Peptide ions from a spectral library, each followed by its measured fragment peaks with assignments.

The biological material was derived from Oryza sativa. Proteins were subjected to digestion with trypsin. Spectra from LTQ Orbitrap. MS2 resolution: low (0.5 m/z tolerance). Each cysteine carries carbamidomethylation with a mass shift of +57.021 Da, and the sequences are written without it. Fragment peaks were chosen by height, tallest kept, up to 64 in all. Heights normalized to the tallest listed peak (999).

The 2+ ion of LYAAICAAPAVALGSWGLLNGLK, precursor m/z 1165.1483
419.01 16 b4
559.19 20
630.15 25
650.15 24
671.13 32
676.16 40
692.11 26 b6
714.41 41 y7
718.20 20
721.02 71
721.98 21
763.10 96 b7
788.78 31
806.17 22 a8
816.29 38 b8-18
834.16 256 b8
835.30 40 b8 M+1
900.06 47
956.07 23 y19^2
987.56 59 y9
1002.12 32
1011.27 19
1026.28 25 y10-18
1027.12 31 y21^2
1029.89 21
1044.45 156 y10
1045.51 47 y10 M+1
1083.33 33 b11-18
1092.38 21
1101.29 130 b11
1102.27 60 b11 M+1
1139.81 20
1140.71 32
1146.59 17
1147.62 30
1211.54 20 y12-17
1228.51 200 y12
1229.42 84 y12 M+1
1278.98 16
1285.19 99
1286.23 27
1327.62 47 y13
1328.67 37 y13 M+1
1342.30 26
1429.40 39 b15
1477.78 16 y15-18
1478.61 23 y15-17
1495.68 999 y15
1496.81 390 y15 M+1
1566.60 181 y16
1567.57 110 y16 M+1
1597.27 21
1598.42 20
1615.60 35 b16
1616.48 29 b16 M+1
1637.27 22
1638.02 50
1638.91 28
1785.89 47 b18
1797.75 141 y18
1798.74 47 y18 M+1
1898.29 18
1898.95 31 b19
1995.63 17
Conf.: firm

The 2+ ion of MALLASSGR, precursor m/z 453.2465
175.24 79
203.04 189 b2
316.24 280 b3
319.32 186 y3
324.15 108
338.39 92
352.19 111 y7^2
382.31 68
400.40 119
401.27 159 a4
406.38 611 y4
407.32 75 y4 M+1
429.18 492 b4
435.06 124
444.29 258 p-18^2
444.94 67
477.24 999 y5
486.66 195
500.32 147 b5
572.31 61 y6-18
581.29 59
587.33 129 b6
590.42 559 y6
703.27 324 y7
Conf.: firm